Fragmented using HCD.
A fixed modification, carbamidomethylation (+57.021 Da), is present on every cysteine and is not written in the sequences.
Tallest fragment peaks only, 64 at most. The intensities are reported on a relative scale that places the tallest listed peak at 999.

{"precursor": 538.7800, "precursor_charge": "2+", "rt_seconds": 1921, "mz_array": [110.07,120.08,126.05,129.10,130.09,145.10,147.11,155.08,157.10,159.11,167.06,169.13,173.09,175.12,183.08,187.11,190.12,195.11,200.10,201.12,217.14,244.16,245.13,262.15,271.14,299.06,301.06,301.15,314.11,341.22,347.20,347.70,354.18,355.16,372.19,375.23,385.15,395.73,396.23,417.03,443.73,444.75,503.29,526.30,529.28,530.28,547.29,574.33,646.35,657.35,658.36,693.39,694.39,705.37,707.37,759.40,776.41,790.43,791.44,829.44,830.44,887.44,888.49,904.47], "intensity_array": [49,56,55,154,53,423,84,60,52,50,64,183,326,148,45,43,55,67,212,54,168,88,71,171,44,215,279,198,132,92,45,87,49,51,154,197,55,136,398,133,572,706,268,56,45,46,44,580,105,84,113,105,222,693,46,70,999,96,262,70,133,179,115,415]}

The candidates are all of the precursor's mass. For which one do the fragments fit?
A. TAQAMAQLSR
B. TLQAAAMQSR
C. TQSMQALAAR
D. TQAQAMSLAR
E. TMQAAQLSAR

Candidate A.

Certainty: confident
Peak annotations: 175.12 y1 | 262.15 y2 | 375.23 y3 | 503.29 y4 | 574.33 y5 | 705.37 y6 | 776.41 y7 | 904.47 y8 | 173.09 b2 | 301.15 b3 | 372.19 b4 | 887.44 y8-NH3 | 443.73 y8-H2O²⁺ | 155.08 b2-H2O | 354.18 b4-H2O | 355.16 b4-NH3 | 145.10 a2 | 200.10 int AQ | 201.12 int LS | 271.14 int AQA